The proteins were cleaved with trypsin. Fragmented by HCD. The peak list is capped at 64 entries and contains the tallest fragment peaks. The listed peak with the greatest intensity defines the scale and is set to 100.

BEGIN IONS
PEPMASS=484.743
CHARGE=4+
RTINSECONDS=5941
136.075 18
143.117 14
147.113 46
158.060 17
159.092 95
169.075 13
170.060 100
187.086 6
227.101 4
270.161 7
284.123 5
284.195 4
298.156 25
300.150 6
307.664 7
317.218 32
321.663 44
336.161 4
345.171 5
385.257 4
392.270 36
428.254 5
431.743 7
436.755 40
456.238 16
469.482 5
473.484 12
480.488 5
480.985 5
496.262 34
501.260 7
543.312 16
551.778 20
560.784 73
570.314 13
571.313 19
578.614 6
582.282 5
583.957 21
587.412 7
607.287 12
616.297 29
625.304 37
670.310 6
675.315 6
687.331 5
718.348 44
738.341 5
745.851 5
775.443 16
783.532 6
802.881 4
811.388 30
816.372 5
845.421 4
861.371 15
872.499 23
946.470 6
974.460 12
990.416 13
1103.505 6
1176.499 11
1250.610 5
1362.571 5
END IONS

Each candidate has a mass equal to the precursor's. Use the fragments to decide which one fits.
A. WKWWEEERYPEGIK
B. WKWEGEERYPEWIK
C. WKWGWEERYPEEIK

Answer: A
b and y ions with a match: 14 for A, 11 for B and 5 for C.

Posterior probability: 99%
Fragment annotation: 159.09 immonium W | 560.78 y9^2 | 147.11 y1 | 718.35 y11^2 | 625.30 y10^2 | 496.26 y8^2 | 317.22 y3 | 811.39 y12^2 | 616.30 y10-18^2 | 298.16 b2-17 | 583.96 y13^3 | 551.78 y9-18^2 | 136.08 immonium Y | 543.31 y5 | 501.26 b3 | 431.74 y7^2 | 670.31 b4-17 | 687.33 b4 | 480.49 parent-17^4 | 816.37 b5 | 428.25 y4-18 | 745.85 b10^2 | 284.12 internal PEG | 227.10 internal PE | 802.88 y12-17^2